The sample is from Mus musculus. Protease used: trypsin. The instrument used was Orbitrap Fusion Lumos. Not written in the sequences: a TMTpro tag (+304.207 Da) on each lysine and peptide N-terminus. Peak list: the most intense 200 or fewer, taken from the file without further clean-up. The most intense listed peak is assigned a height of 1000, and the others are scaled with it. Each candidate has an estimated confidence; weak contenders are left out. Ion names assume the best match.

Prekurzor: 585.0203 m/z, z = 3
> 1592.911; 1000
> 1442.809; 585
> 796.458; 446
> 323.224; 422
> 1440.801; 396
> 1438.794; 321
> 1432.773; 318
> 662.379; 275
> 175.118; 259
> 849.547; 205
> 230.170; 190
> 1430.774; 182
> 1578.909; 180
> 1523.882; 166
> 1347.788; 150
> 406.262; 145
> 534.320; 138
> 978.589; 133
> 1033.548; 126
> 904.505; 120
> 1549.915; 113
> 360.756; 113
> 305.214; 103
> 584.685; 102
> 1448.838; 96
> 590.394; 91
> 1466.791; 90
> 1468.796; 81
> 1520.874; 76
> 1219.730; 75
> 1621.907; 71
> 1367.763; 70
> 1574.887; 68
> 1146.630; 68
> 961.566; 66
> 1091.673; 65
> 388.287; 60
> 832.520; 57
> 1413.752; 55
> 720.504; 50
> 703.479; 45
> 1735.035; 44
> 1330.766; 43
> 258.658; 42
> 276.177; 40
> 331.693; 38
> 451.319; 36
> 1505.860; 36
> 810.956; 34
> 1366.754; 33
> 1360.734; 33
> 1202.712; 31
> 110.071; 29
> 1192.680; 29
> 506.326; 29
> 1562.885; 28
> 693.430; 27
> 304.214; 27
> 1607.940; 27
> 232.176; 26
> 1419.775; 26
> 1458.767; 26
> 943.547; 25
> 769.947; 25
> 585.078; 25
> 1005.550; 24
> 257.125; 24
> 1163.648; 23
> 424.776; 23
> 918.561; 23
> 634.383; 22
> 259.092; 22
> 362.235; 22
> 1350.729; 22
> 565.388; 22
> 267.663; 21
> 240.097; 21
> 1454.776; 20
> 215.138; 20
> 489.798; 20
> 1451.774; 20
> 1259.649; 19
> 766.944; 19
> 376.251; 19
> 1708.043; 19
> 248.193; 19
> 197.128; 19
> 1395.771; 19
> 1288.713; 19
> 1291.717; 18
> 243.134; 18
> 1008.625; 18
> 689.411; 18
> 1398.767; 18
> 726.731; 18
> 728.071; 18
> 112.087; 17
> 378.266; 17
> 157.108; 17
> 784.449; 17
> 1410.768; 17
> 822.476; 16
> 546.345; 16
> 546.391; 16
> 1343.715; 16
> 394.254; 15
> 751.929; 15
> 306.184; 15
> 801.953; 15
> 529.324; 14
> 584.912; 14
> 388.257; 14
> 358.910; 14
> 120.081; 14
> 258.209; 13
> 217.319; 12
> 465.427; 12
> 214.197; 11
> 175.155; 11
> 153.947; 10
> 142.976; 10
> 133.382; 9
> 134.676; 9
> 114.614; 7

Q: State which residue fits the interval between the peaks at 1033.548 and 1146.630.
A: Gap: 113.082 | Match: leucine or isoleucine (L/I) | Residue mass: 113.084

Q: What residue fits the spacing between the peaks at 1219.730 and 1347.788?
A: Taking the difference yields 128.058, in agreement with glutamine (Q), residue mass 128.059.

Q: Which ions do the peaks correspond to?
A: {"175.118": "y1 +R", "304.214": "y2^2 +K", "720.504": "y3 +L", "360.756": "y3^2", "1219.730": "y8", "1347.788": "y9 +Q", "406.262": "b1 +T", "534.320": "b2 +Q", "1033.548": "b7", "1146.630": "b8 +L", "157.108": "y1-H2O", "590.394": "y2-NH3", "703.479": "y3-NH3", "1202.712": "y8-NH3", "1330.766": "y9-NH3", "378.266": "a1", "506.326": "a2", "1005.550": "a7", "112.087": "Imm-R-NH3", "305.214": "intact tag"}

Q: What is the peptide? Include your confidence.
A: TQEEVAALKR - highly likely, 95%

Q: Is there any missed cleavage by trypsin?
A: Cleavage was missed after K9, for a total of 1.

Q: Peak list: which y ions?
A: y1, y2, y3, y8 and y9.

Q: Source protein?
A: ELKS/Rab6-interacting/CAST family member 1 (Erc1, Q99MI1), residues 958 to 967.